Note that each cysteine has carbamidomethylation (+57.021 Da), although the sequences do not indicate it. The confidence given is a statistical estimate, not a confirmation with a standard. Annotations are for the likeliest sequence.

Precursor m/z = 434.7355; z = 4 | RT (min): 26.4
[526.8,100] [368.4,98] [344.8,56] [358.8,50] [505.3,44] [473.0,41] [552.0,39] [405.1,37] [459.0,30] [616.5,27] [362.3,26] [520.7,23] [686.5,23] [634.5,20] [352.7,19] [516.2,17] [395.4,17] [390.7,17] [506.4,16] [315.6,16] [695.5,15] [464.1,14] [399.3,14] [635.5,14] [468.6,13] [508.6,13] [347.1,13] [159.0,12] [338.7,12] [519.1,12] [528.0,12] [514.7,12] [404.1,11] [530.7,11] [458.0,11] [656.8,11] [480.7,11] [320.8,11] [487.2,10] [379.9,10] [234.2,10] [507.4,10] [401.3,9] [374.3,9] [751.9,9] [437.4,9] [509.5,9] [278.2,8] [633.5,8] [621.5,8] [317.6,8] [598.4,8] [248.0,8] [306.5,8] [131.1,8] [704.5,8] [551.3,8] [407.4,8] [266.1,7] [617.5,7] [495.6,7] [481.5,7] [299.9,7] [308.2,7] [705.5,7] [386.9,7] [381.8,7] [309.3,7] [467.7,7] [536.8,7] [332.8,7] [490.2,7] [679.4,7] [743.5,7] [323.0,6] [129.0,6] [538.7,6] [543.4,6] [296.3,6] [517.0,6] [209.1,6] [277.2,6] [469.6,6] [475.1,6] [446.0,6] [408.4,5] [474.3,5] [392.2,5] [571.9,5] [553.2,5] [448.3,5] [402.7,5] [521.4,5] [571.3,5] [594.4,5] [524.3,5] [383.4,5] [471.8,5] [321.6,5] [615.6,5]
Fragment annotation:
131.1: a2
159.0: b2
234.2: y2
278.2: b3-H2O
296.3: b3
344.8: b10+++
347.1: y3
368.4: b11+++
448.3: y4
459.0: b9++
505.3: y5
506.4: y5 13C
516.2: b10++
526.8: y15+++
552.0: b11++
594.4: b6
616.5: b12++
634.5: y6
656.8: y13++
695.5: b14++
751.9: b15++
Peptide matches:
  SAHKGLKGHDAQ[+0.9840]GTLSK: fair, 75%
  SAHKGLKGHDAQGTLSK picked at isotope +1: speculative, 10%
Organism: Bos taurus

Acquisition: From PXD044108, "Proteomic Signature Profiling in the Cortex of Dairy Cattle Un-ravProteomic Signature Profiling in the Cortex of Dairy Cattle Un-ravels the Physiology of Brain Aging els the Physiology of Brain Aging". Source species: Bos taurus. The peptides result from digestion with trypsin. MS instrument: LTQ Orbitrap | fragmentation: CID. Fragment tolerance: 0.5 m/z.